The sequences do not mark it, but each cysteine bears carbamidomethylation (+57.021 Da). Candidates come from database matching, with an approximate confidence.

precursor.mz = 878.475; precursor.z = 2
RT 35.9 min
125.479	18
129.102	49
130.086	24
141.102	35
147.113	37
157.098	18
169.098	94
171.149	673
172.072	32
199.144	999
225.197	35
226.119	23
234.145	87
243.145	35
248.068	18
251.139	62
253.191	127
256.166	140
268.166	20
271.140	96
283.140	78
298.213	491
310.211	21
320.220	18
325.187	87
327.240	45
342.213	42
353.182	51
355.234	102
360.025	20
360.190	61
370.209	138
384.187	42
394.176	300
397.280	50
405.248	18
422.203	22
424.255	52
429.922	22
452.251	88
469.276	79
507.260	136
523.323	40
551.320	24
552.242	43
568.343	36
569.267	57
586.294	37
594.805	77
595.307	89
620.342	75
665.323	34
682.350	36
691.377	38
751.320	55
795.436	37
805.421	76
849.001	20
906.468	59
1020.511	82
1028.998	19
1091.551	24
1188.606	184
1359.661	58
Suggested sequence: VVVVGNPANTNALICSK (0.99)
Modified residues: only the fixed ones; Molecular formula: C75H130N22O24S; Theoretical neutral mass: 1754.9349 Da; Bonds covered: 14 of 16; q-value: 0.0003; Residues whose order the peaks leave open: G5-N6
Peak labels: 129.102 y1-18, 130.086 y1-17, 141.102 int. PA-28, 147.113 y1, 157.098 int. VG, 169.098 int. PA, 171.149 a2, 172.072 int. GN, 199.144 b2, 234.145 y2, 248.068 int. CS, 256.166 int. VVG, 271.140 int. VGN, 283.140 int. NPA, 298.213 b3, 355.234 int. VVVG, 370.209 int. VVGN, 384.187 int. PANT, 394.176 y3, 397.280 b4, 507.260 y4, 551.320 b6-17, 568.343 b6, 569.267 int. PANTNA, 586.294 y11-17(2+), 594.805 y11(2+), 595.307 y11(2+) M+1, 620.342 y5, 691.377 y6, 805.421 y7, 906.468 y8, 1020.511 y9, 1091.551 y10, 1188.606 y11, 1359.661 y13

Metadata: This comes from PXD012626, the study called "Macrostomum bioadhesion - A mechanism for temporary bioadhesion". Taxon: Macrostomum lignano. The sample: strain: DV1. Digested with trypsin. Fragmentation was carried out by HCD, with Q Exactive as the instrument.